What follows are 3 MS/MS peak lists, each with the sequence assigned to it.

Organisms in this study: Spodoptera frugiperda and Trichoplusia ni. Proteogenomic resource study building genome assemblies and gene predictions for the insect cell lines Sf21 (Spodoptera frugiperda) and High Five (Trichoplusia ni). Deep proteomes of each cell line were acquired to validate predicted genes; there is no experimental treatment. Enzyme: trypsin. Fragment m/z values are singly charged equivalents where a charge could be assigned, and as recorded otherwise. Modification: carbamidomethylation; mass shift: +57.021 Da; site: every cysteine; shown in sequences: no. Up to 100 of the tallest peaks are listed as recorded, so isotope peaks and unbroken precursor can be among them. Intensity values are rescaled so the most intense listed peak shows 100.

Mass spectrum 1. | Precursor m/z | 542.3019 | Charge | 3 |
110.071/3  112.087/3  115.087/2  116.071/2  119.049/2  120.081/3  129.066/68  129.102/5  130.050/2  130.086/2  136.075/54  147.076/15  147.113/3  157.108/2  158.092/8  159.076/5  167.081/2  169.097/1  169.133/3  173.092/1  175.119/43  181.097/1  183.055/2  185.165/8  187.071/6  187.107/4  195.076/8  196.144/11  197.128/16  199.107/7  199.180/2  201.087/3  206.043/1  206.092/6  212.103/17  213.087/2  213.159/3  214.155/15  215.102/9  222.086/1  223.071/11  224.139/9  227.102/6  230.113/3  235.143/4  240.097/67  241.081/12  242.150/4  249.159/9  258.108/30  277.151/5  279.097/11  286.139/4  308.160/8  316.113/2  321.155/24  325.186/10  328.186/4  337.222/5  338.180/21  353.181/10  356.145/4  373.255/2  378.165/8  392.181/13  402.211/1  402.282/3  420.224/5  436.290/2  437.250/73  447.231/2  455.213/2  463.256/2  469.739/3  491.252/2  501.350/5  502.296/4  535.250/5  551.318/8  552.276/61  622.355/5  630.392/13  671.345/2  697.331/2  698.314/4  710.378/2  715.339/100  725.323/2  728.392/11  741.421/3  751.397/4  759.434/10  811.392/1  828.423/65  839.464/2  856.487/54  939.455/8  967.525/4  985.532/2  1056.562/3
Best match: QIIVDAEPEEVVRK
Assignment confidence: high, 90%
Fragment matches: 112.09 imm(R-NH3), 129.10 y1-H2O, 130.09 y1-NH3, 147.11 y1, 214.16 a2, 224.14 b2-H2O, 242.15 b2, 337.22 b3-H2O, 402.28 y3, 436.29 b4-H2O, 501.35 y4, 551.32 b5-H2O, 622.36 b6-H2O, 630.39 y5, 741.42 y6-H2O, 751.40 b7-H2O, 759.43 y6, 839.46 y7-NH3, 856.49 y7, 967.53 y8-H2O, 985.53 y8, 1056.56 y9

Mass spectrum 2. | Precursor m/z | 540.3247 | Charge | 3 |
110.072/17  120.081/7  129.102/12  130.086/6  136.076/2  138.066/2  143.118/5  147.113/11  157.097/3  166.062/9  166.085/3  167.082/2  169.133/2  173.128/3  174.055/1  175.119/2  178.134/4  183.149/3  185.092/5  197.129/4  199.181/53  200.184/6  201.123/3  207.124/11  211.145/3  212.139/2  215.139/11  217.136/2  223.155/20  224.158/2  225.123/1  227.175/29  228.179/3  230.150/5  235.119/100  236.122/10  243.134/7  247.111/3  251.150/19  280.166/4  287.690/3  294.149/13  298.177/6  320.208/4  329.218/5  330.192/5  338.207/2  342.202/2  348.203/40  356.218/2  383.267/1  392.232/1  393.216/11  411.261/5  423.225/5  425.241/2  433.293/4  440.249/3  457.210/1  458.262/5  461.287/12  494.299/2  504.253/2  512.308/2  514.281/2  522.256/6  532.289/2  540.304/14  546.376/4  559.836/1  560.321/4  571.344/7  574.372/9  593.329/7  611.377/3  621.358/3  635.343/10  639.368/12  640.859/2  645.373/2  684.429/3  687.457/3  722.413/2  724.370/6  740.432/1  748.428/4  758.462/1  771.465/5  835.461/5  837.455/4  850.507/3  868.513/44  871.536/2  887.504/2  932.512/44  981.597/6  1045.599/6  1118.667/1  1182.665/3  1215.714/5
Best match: ILIPHIPSILEVM(+15.99)K
Assignment confidence: very high, 99%
Fragment matches: 110.07 imm(H), 129.10 y1-H2O, 130.09 y1-NH3, 147.11 y1, 199.18 a2, 200.18 a2+i, 227.18 b2, 228.18 b2+i, 230.15 y2-CH4SO, 280.17 internal-IPS-H2O, 287.69 b5^2, 294.15 y2, 298.18 internal-IPS, 329.22 y3-CH4SO, 338.21 internal-ILE-H2O, 342.20 internal-LEV, 348.20 internal-IPH, 356.22 internal-ILE, 393.22 y3, 411.26 internal-IPSI, 458.26 y4-CH4SO, 461.29 internal-LIPH, 504.25 y4-H2O, 522.26 y4, 532.29 internal-PHIPS, 540.30 internal-PSILE, 546.38 a5, 571.34 y5-CH4SO, 574.37 b5, 635.34 y5, 639.37 internal-PSILEV, 645.37 internal-PHIPSI, 684.43 y6-CH4SO, 687.46 b6, 748.43 y6, 771.47 y7-CH4SO, 835.46 y7, 868.51 y8-CH4SO, 871.54 b8, 932.51 y8, 981.60 y9-CH4SO, 1045.60 y9, 1182.67 y10, 1215.71 y11-CH4SO

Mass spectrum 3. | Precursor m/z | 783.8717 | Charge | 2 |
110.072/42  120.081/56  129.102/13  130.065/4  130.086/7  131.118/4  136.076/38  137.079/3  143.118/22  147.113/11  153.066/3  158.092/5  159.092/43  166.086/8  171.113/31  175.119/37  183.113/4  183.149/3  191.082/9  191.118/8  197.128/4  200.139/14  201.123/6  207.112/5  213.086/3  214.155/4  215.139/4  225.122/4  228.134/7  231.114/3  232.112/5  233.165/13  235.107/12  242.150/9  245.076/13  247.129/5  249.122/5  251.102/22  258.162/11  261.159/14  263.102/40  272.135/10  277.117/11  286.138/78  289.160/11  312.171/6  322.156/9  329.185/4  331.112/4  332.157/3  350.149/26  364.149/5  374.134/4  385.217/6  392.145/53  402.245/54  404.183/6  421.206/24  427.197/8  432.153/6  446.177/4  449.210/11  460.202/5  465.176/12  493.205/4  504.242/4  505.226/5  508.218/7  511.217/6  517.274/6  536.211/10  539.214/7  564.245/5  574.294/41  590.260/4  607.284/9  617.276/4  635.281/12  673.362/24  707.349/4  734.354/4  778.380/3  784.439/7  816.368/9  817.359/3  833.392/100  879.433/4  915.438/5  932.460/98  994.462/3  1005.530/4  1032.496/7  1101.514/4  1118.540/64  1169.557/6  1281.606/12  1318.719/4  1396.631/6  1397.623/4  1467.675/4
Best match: VADYWVCVGDINR
Assignment confidence: very high, 99%
Fragment matches: 136.08 imm(Y), 137.08 imm(Y)+i, 143.12 a2, 158.09 y1-NH3, 159.09 imm(W), 171.11 b2, 175.12 y1, 200.14 internal-IN-CO, 228.13 internal-IN, 272.14 y2-NH3, 286.14 b3, 289.16 y2, 322.16 internal-YW-CO, 350.15 internal-YW, 385.22 y3-NH3, 402.25 y3, 432.15 internal-CVGD, 465.18 internal-DYW, 517.27 y4, 536.21 internal-ADYW, 564.25 internal-DYWV, 574.29 y5, 607.28 a5, 617.28 b5-H2O, 635.28 b5, 673.36 y6, 734.35 b6, 816.37 y7-NH3, 833.39 y7, 915.44 y8-NH3, 932.46 y8, 1101.51 y9-NH3, 1118.54 y9, 1281.61 y10, 1396.63 y11, 1397.62 y11+i, 1467.68 y12